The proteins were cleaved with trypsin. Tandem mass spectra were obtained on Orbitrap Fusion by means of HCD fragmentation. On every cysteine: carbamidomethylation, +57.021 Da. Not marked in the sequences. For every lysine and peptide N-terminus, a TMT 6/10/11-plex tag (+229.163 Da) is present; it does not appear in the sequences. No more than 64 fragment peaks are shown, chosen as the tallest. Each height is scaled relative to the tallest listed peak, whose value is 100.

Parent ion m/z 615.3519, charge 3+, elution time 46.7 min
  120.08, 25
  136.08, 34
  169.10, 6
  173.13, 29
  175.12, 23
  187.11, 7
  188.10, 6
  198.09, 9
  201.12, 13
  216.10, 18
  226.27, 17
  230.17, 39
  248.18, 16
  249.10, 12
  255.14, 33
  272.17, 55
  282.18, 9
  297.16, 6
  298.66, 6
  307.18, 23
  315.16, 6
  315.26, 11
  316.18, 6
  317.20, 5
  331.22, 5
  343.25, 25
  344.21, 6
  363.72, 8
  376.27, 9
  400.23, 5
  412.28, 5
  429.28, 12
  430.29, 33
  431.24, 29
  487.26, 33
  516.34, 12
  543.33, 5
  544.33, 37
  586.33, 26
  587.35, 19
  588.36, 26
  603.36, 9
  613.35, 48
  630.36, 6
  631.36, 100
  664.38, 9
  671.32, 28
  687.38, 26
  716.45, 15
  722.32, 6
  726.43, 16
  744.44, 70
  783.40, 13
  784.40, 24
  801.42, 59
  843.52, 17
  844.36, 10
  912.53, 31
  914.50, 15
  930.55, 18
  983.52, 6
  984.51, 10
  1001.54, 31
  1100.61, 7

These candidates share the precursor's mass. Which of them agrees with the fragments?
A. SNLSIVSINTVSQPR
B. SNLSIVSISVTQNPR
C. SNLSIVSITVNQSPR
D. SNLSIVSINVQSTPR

Candidate A. The number of matched b and y ions is 17 for A, 13 for B, 14 for C and 14 for D.

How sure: 0.99
Peak assignments:
y1: 175.12
y2: 272.17
y3: 400.23
y4: 487.26
y5: 586.33
y6: 687.38
y7: 801.42
y8: 914.50
y9: 1001.54
y10: 1100.61
b1: 317.20
b2: 431.24
b3: 544.33
b4: 631.36
b5: 744.44
b6: 843.52
b7: 930.55
y2-NH3: 255.14
y7-H2O: 783.40
y7-NH3: 784.40
y9-H2O: 983.52
y9-NH3: 984.51
b4-H2O: 613.35
b5-H2O: 726.43
b7-H2O: 912.53
a3: 516.34
a4: 603.36
a5: 716.45
VS-H2O internal: 169.10
LS-CO internal: 173.13
VS internal: 187.11
NT-CO internal: 188.10
NT-H2O internal: 198.09
LS internal: 201.12
NT internal: 216.10
NLS-H2O internal: 297.16
NLS internal: 315.16
intact tag: 230.17